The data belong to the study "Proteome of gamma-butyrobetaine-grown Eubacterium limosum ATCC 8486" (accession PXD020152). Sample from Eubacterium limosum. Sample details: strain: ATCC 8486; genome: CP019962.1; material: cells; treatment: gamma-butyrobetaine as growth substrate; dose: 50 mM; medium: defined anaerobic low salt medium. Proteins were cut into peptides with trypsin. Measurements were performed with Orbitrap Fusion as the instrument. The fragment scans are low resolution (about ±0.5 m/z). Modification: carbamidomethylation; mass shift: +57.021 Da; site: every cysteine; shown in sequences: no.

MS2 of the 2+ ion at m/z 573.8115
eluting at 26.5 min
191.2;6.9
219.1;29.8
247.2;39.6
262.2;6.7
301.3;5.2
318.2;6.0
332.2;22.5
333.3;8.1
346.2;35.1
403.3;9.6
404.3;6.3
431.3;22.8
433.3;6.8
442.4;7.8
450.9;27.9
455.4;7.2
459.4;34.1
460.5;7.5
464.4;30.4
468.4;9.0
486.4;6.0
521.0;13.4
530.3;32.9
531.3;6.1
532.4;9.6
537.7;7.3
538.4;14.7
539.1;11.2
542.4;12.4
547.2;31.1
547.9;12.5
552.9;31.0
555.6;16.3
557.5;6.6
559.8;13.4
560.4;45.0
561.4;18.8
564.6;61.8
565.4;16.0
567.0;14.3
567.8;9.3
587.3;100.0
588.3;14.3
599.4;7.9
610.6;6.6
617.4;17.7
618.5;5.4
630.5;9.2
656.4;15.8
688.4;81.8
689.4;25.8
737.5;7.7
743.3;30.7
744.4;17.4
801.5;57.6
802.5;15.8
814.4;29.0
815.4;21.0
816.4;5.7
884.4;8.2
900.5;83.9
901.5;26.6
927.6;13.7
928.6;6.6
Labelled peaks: 318.2 (y4); 433.3 (y5 +N[Deamidated]); 530.3 (y6 +P); 587.3 (y7 +G); 688.4 (y8 +T); 801.5 (y9 +I); 900.5 (y10 +V); 450.9 (y10²⁺); 247.2 (b2 +FV); 346.2 (b3 +V); 459.4 (b4 +I); 560.4 (b5 +T); 617.4 (b6 +G); 301.3 (y4-NH3); 542.4 (b5-H2O); 599.4 (b6-H2O); 219.1 (a2); 431.3 (a4); 532.4 (a5); 564.6 (precursor-H2O²⁺); 460.5 (b4+i); 531.3 (y6+i); 561.4 (b5+i); 588.3 (y7+i); 618.5 (b6+i); 689.4 (y8+i); 802.5 (y9+i); 901.5 (y10+i)
Potential peptides: {"FVVITGPN[Deamidated]GGGK": "95%"}
Molecular formula: C52H83N13O16; Theoretical neutral mass: 1145.6081 Da; Share of listed intensity explained: 63%; Residues whose order the peaks leave open: F1-V2, G9-K12